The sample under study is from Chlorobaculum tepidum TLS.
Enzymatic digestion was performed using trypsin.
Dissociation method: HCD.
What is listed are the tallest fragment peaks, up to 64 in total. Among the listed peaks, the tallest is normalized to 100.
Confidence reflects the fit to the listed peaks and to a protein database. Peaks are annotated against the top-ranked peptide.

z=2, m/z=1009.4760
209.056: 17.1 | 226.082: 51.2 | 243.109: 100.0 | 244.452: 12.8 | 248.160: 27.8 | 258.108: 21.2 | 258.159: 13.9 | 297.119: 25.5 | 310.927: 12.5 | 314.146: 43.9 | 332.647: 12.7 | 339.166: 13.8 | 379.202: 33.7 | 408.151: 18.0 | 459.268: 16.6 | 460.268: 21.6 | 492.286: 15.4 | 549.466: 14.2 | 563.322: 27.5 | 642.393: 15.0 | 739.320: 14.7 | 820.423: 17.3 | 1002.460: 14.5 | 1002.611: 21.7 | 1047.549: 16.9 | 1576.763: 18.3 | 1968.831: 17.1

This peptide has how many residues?
The peptide is 18 residues long.

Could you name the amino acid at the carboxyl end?
Lysine (K)

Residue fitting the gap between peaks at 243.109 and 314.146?
A residue mass of 71.037, that of alanine (A), matches the observed gap of 71.037.

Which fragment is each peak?
  248.16 y2+
  379.20 y3+
  492.29 y4+
  563.32 y5+
  820.42 y7+
  1047.55 y9+
  1576.76 y14+
  243.11 b2+
  314.15 b3+
  226.08 b2-NH3+
  297.12 b3-NH3+
  258.11 internal EQ

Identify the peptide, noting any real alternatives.
NQAQGEDVEQVQEAIMTK 0.99

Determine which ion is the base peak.
The m/z 243.109 peak is b2+, meaning the first 2 residues (NQ), charge 1+.

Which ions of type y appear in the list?
y2, y3, y4, y5, y7, y9 and y14.

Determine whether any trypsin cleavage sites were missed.
No missed cleavages.

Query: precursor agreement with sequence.
theoretical_mz=1009.4784; error=-2.4 ppm.